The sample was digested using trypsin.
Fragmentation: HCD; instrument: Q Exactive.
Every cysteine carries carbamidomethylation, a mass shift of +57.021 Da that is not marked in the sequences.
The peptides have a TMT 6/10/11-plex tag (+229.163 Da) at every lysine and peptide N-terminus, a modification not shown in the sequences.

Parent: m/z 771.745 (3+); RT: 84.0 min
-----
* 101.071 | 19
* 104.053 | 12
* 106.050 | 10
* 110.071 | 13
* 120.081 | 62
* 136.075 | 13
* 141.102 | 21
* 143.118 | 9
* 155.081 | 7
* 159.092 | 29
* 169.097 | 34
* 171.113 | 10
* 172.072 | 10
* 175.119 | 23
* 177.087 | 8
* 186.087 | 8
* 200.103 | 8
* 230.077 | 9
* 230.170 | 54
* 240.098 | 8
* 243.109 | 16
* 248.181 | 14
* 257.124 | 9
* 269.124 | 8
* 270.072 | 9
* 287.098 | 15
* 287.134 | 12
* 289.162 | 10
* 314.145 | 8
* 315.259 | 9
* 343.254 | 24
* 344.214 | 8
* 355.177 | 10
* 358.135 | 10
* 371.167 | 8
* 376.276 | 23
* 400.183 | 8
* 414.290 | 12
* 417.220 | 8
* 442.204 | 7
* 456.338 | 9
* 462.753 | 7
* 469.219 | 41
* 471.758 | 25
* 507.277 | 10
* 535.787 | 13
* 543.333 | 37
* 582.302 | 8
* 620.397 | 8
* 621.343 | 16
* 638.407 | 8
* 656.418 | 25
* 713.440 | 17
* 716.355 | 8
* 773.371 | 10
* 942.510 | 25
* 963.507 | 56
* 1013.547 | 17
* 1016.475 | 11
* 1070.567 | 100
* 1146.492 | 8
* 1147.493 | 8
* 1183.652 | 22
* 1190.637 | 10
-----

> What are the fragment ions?
106.050 (y1 +S), 177.087 (y2 +A), 343.254 (b1 +I), 414.290 (b2 +A), 543.333 (b3 +E), 656.418 (b4 +L), 713.440 (b5 +G), 942.510 (b7 +ND), 1013.547 (b8 +A), 1070.567 (b9 +G), 1183.652 (b10 +I), 287.134 (y3-H2O), 638.407 (b4-H2O), 315.259 (a1), 200.103 (int(GAA)), 287.098 (int(GND)), 314.145 (int(ANQ)), 358.135 (int(GNDA)), 371.167 (int(NQQ)), 400.183 (int(LGND)), 442.204 (int(ANQQ)), 101.071 (Q immonium), 230.170 (intact tag)

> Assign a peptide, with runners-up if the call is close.
IAELGNDAGIIGAASLANQQAS [99%]